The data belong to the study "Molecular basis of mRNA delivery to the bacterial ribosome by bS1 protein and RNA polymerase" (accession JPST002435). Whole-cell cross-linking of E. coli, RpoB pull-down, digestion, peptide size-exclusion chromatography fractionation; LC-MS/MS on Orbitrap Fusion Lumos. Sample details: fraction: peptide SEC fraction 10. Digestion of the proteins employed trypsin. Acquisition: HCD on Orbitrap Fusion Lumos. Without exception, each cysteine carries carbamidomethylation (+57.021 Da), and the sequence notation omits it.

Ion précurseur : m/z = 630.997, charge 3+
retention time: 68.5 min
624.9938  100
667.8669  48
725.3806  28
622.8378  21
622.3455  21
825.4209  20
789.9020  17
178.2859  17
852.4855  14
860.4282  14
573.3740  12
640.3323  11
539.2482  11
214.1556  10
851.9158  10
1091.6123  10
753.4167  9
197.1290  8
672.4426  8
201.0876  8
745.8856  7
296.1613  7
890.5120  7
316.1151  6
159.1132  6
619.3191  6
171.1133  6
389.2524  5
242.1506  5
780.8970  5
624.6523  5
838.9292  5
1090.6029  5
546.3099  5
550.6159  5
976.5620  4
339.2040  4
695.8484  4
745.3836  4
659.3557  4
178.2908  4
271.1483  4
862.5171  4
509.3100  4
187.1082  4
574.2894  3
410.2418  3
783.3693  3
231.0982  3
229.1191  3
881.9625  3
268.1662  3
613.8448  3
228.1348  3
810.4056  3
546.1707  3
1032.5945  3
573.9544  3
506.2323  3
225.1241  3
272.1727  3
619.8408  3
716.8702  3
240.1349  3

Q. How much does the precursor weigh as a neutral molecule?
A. 1889.969 Da. Working: subtract the proton mass 1.00728 from the m/z, then multiply by 3.

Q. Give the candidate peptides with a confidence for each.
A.
1. QLAEDPFNNW[Trp->Kynurenin]VALNKK (fairly confident, 90%)

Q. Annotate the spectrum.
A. y3 (389.2524), y5 (573.3740), y6 (672.4426), y7 (862.5171), y8 (976.5620), y9 (1090.6029), y11^2+ (667.8669), y12^2+ (725.3806), y13^2+ (789.9020), y14^2+ (825.4209), y14^3+ (550.6159), y15^2+ (881.9625), b2 (242.1506), y11-NH3^2+ (659.3557), y12-NH3^2+ (716.8702), y13-H2O^2+ (780.8970), b2-NH3 (225.1241), b3-NH3 (296.1613), b5-H2O (539.2482), b7-H2O (783.3693), a2 (214.1556), parent-H2O^3+ (624.9938), internal VA (171.1133), internal AE (201.0876), internal LN (228.1348), internal AED (316.1151)